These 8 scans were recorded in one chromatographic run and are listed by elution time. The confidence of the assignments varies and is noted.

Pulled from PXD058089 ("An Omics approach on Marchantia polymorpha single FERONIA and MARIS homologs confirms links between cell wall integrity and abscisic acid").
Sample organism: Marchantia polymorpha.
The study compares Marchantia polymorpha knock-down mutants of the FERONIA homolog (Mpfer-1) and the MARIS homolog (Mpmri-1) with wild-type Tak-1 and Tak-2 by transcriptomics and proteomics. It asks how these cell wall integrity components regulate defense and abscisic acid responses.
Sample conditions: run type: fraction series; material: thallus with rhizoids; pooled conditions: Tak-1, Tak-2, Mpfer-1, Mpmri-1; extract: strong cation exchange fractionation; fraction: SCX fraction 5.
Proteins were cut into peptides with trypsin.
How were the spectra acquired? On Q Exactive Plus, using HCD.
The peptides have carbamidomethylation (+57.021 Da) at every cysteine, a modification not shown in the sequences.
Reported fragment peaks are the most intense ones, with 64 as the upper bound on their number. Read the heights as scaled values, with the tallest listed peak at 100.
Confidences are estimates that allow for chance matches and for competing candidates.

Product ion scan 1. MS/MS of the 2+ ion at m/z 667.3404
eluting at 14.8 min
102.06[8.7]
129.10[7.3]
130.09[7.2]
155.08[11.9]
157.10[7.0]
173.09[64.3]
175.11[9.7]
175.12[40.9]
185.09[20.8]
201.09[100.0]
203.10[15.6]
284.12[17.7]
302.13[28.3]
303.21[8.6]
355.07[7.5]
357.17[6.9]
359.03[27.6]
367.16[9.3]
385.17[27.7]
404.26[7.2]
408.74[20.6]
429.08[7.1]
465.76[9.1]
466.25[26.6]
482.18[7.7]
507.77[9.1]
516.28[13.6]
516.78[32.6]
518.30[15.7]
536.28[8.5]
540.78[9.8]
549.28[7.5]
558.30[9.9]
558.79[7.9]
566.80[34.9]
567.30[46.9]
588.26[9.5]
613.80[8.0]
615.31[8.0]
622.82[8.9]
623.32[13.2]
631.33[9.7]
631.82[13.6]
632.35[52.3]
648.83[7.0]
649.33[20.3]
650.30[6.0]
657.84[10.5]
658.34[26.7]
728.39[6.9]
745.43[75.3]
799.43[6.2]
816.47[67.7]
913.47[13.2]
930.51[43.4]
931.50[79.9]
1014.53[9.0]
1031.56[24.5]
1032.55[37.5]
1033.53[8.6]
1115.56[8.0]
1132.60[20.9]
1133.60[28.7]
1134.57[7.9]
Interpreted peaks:
175.12: y1 +R
303.21: y2 +K
404.26: y3 +T
518.30: y4 +N
632.35: y5 +N
745.43: y6 +L
816.47: y7 +A
408.74: y7++
931.50: y8 +N(deam)
466.25: y8++
1032.55: y9 +T
516.78: y9++
1133.60: y10 +T
567.30: y10++
631.82: y11++ +E
201.09: b2 +AE
302.13: b3 +T
615.31: y5-NH3
728.39: y6-NH3
913.47: y8-H2O
1014.53: y9-H2O
507.77: y9-H2O++
558.30: y10-H2O++
558.79: y10-NH3++
622.82: y11-H2O++
284.12: b3-H2O
385.17: b4-H2O
173.09: a2
658.34: precursor-H2O++
175.11: TT-CO internal
185.09: TT-H2O internal
203.10: TT internal
102.06: imm. E
623.32: y11-H2O++ iso1
Match: AETTN(deam)ALNNTKR
How sure: likely
Competing matches: AETTNALNNTKR as its M+1 isotope, long shot
Deamidation and a 13C precursor both add about 1 Da.

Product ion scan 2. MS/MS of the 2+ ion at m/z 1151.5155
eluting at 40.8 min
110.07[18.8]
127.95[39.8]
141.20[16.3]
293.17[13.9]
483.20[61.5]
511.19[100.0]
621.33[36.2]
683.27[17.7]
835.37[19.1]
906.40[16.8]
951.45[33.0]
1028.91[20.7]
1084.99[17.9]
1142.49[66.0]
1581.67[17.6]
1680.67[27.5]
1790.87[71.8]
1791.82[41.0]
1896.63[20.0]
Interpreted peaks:
621.33: y6
951.45: y9 +SQD
1790.87: y17
511.19: b5
835.37: b8 +PIN
906.40: b9 +A
1680.67: b16
1084.99: y21-NH3++
483.20: a5
1142.49: precursor-NH3++
110.07: imm. H
Match: DNSGHPINANSQDSQDGGNFVK as its M+1 isotope
How sure: toss-up
Competing matches: DNSGHPINAN(deam)SQDSQDGGNFVK, long shot; DNSGHPINANSQ(deam)DSQDGGNFVK, long shot
Deamidation and a 13C precursor both add about 1 Da.

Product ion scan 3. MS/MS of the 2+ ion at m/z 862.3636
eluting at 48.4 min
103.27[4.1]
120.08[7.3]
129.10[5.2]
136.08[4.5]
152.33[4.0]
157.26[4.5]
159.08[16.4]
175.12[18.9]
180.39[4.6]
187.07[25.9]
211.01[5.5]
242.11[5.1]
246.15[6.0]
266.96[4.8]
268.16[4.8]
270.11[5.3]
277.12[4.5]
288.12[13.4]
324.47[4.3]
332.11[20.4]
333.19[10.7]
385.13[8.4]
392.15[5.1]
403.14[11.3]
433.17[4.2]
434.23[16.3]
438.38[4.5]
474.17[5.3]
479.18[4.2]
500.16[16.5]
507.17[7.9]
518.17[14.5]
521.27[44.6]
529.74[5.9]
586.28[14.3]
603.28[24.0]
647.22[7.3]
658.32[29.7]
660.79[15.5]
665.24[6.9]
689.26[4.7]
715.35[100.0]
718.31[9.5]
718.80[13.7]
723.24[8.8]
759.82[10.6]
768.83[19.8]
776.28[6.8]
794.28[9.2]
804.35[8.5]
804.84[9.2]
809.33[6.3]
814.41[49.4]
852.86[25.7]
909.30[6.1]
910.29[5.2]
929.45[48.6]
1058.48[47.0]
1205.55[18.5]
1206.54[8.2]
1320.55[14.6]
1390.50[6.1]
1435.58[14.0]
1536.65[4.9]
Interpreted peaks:
175.12: y1 +R
246.15: y2 +A
333.19: y3 +S
434.23: y4 +T
521.27: y5 +S
658.32: y6 +H
715.35: y7 +G
814.41: y8 +V
929.45: y9 +D
1058.48: y10 +E
529.74: y10++
1205.55: y11 +F
603.28: y11++
660.79: y12++ +D
718.31: y13++ +D
1536.65: y14 +T
768.83: y14++
804.35: y15++ +A
187.07: b2 +DA
288.12: b3 +T
403.14: b4 +D
518.17: b5 +D
665.24: b6 +F
794.28: b7 +E
909.30: b8 +D
759.82: y14-H2O++
270.11: b3-H2O
385.13: b4-H2O
500.16: b5-H2O
647.22: b6-H2O
776.28: b7-H2O
159.08: a2
852.86: precursor-H2O++
277.12: FE internal
332.11: TDD internal
392.15: DFE internal
479.18: TDDF internal
507.17: DDFE internal
120.08: imm. F
718.80: y13++ iso1
Match: DATDDFEDVGHSTSAR as its M+1 isotope
How sure: near certain
Explained intensity: 82%
Cleavages seen: 15 of 15

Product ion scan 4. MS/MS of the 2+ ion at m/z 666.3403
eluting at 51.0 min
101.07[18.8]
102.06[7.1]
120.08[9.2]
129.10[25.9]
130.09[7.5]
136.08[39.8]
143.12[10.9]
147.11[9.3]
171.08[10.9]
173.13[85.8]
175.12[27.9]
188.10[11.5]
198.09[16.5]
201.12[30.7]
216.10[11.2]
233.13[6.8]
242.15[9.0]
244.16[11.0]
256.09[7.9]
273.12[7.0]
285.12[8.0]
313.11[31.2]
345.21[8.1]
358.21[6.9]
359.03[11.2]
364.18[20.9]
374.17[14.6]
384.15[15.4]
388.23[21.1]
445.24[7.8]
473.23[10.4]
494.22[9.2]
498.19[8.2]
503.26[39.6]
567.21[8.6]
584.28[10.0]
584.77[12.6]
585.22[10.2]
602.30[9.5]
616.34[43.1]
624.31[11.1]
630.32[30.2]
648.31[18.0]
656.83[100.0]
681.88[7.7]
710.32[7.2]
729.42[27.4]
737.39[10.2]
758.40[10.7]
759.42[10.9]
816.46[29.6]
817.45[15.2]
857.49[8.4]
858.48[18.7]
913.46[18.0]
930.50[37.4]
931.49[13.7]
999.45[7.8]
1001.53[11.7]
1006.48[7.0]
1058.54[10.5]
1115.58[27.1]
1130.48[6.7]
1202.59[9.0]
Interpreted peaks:
175.12: y1 +R
388.23: y3 +NV
503.26: y4 +D
616.34: y5 +I
729.42: y6 +L
816.46: y7 +S
930.50: y8 +N
1001.53: y9 +A
1115.58: y11 +GG
216.10: b2 +QS
273.12: b3 +G
913.46: y8-NH3
198.09: b2-H2O
256.09: b3-NH3
313.11: b4-NH3
384.15: b5-NH3
498.19: b6-NH3
585.22: b7-NH3
101.07: a1
188.10: a2
656.83: precursor-H2O++
173.13: SL-CO internal
201.12: SL internal
Match: QSGGANSLIDNVR as its M+1 isotope
How sure: near certain
Explained intensity: 57%
Cleavages seen: 10 of 12

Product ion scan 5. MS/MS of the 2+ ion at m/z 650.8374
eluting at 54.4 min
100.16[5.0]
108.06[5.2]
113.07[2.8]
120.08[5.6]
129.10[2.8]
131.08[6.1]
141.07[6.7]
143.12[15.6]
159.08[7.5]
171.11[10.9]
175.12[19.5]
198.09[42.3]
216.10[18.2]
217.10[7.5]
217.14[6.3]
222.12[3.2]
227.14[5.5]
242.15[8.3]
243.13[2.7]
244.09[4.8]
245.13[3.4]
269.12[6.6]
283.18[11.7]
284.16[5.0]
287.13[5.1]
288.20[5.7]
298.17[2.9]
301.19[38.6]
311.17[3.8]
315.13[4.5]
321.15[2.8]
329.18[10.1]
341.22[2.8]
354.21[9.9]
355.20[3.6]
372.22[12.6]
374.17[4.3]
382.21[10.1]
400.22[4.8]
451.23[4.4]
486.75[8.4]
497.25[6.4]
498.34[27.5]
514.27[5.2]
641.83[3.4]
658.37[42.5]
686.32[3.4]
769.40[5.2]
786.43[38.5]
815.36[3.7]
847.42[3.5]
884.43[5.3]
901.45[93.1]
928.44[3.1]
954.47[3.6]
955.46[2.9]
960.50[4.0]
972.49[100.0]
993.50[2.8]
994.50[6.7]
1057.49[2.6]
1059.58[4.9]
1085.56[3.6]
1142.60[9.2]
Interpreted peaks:
175.12: y1 +R
288.20: y2 +I
498.34: y4 +PI
658.37: y5 +C
786.43: y6 +Q
901.45: y7 +N(deam)
451.23: y7++
972.49: y8 +A
486.75: y8++
1085.56: y9 +L
1142.60: y10 +G
159.08: b2 +GT
216.10: b3 +G
329.18: b4 +L
400.22: b5 +A
769.40: y6-NH3
884.43: y7-NH3
955.46: y8-NH3
141.07: b2-H2O
198.09: b3-H2O
311.17: b4-H2O
382.21: b5-H2O
131.08: a2
301.19: a4
372.22: a5
641.83: precursor-H2O++
143.12: GL-CO internal
171.11: GL internal
242.15: GLA internal
244.09: N(deam)Q internal
315.13: AN(deam)Q internal
Match: GTGLAN(deam)QCPIIR
How sure: near certain
Explained intensity: 79%
Cleavages seen: 9 of 11

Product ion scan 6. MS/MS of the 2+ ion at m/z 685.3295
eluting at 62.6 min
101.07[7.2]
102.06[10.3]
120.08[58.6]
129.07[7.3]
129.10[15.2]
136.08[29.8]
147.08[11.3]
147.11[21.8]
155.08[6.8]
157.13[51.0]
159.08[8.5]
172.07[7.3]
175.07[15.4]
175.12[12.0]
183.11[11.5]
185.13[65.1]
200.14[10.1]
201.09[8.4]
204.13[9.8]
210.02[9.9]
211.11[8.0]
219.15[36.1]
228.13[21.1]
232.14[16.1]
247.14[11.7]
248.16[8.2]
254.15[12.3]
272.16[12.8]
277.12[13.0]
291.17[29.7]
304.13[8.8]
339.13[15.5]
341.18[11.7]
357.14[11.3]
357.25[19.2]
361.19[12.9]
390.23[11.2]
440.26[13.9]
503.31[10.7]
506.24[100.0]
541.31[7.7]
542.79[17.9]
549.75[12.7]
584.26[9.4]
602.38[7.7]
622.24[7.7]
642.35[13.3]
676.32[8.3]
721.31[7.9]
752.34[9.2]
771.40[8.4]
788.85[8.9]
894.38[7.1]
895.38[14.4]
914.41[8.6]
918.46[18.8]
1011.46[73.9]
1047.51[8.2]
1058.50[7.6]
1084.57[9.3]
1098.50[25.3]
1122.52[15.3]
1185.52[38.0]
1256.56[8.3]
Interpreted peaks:
175.12: y1 +R
440.26: y4 +PAP
541.31: y5 +T
642.35: y6 +T
771.40: y7 +E
918.46: y8 +F
1047.51: y9 +E
175.07: b2 +SS
304.13: b3-H2O
147.08: a2
676.32: precursor-NH3++
102.06: imm. E
120.08: imm. F
Match: SSFEFETTPAPR as its M+1 isotope
How sure: near certain
Explained intensity: 17%
Cleavages seen: 8 of 11

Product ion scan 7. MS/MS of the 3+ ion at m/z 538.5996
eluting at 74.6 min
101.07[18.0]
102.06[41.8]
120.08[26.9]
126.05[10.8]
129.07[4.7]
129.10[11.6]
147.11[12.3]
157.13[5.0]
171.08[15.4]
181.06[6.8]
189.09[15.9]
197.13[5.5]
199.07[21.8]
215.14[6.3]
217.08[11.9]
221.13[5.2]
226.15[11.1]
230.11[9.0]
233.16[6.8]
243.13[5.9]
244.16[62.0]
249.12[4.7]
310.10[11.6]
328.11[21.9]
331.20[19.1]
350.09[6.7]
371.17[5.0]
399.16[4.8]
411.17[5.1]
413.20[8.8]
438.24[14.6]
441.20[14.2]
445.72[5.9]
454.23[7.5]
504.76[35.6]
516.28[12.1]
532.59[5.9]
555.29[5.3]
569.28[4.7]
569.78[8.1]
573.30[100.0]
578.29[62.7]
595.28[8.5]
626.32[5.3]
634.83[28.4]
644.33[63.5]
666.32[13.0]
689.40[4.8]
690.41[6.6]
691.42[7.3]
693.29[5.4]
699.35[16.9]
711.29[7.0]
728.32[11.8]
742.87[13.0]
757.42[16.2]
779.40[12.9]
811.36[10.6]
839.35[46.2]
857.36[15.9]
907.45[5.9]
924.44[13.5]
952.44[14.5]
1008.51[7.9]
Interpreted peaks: none made
Match: no reliable match

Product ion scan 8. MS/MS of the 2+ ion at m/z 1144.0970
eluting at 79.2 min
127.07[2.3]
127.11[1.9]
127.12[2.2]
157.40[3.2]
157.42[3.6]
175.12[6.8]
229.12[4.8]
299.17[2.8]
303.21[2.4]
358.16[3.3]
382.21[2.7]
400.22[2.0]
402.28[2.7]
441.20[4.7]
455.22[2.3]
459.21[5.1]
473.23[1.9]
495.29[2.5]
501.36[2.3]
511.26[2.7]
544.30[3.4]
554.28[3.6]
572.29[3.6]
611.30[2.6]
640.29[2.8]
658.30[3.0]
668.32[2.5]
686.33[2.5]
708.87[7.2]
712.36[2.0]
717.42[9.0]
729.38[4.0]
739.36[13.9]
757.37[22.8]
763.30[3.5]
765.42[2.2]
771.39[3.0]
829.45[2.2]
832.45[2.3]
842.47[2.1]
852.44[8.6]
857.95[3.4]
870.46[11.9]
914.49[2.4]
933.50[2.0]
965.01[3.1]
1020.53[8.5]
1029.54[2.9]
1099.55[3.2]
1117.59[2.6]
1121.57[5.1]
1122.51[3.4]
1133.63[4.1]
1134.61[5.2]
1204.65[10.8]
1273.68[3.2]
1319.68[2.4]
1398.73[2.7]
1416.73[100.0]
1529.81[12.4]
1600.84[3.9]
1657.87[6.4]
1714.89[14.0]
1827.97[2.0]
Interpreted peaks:
175.12: y1 +R
303.21: y2 +K
402.28: y3 +V
717.42: y6 +SEV
832.45: y7 +D
933.50: y8 +T
1020.53: y9 +S
1204.65: y11 +AL
1319.68: y12 +D
1416.73: y13 +P
708.87: y13++
1529.81: y14 +I
765.42: y14++
1600.84: y15 +A
1657.87: y16 +G
829.45: y16++
1714.89: y17 +G
857.95: y17++
1827.97: y18 +L
914.49: y18++
965.01: y19++ +T
1029.54: y20++ +E
229.12: b2 +VE
358.16: b3 +E
459.21: b4 +T
572.29: b5 +L
686.33: b7 +GG
757.37: b8 +A
870.46: b9 +I
1398.73: y13-H2O
441.20: b4-H2O
554.28: b5-H2O
611.30: b6-H2O
668.32: b7-H2O
739.36: b8-H2O
852.44: b9-H2O
544.30: a5
729.38: a8
299.17: LGGA internal
Match: VEETLGGAIPDALSTDSEVVKR as its M+1 isotope
How sure: near certain
Explained intensity: 81%
Cleavages seen: 17 of 21